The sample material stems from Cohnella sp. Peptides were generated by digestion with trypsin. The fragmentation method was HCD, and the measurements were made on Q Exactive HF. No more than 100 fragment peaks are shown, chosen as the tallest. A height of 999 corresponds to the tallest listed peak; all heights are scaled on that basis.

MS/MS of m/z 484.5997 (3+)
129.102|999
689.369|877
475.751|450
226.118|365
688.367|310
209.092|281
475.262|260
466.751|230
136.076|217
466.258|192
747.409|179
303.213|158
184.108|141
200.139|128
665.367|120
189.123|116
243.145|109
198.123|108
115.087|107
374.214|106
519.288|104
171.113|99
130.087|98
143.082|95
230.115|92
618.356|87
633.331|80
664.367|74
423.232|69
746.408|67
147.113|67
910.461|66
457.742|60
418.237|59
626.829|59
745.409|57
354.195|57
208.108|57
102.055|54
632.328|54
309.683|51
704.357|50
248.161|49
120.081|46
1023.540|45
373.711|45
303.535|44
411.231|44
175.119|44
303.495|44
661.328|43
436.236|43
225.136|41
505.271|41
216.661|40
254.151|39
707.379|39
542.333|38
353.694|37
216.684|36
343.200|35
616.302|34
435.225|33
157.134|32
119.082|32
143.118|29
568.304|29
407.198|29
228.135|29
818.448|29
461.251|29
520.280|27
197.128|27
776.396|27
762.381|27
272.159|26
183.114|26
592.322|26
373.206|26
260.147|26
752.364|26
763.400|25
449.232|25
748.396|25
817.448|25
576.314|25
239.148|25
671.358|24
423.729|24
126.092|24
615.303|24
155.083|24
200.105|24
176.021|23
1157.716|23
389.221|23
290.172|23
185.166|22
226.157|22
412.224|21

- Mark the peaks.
  102.055 → imm. E
136.076 → imm. Y
175.119 → y1+
183.114 → b2-NH3+
200.139 → b2+
260.147 → y4++
303.213 → y2+
309.683 → y5++
411.231 → b4-H2O+
412.224 → b4-NH3+
418.237 → y3+
519.288 → y4+
542.333 → b5+
576.314 → y9++
618.356 → y5+
626.829 → y10++
688.367 → b6-NH3+
747.409 → y6+
910.461 → y7+
1023.540 → y8+

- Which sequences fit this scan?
  AKTQIYEVTDKR
Match confidence: firm, 99%

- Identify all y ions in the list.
  y1, y2, y3, y4, y5, y6, y7, y8, y9 and y10.

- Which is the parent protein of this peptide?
  Phage tail sheath subtilisin-like domain-containing protein (KB449_11860, A0ABT6TG29, Cohnella hashimotonis), residues 134 to 145.

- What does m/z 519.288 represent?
  The m/z 519.288 peak is y4+, meaning the last 4 residues (TDKR), charge 1+.

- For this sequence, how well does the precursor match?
  Against the calculated m/z of 484.5999, the error is -0.5 ppm.